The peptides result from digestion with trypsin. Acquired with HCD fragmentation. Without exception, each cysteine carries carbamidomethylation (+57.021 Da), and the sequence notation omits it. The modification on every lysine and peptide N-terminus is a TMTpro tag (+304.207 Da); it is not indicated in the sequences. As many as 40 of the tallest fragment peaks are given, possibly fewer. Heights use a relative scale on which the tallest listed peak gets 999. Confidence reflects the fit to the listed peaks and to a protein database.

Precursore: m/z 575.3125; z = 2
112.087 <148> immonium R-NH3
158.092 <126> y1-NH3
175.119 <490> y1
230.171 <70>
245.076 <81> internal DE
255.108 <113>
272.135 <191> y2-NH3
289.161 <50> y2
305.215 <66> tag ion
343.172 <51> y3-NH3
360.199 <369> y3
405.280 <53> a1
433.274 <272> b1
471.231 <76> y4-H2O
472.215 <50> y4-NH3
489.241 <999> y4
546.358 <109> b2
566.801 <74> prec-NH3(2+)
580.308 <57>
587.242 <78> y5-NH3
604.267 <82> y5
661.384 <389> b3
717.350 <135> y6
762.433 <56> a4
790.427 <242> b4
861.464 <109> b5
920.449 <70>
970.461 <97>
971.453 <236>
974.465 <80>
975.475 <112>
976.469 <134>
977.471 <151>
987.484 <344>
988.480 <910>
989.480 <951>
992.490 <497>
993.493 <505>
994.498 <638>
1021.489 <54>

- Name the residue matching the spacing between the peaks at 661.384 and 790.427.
  The spacing comes out at 129.043. That corresponds to glutamate (E), residue mass 129.043.

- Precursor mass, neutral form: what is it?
  The value is 1148.610 Da, the product of (m/z − 1.00728) and 2.

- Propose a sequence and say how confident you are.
  * QLDEANR | very high

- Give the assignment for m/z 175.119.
  What appears at m/z 175.119 is y1, namely the last residue (R), charge 1+.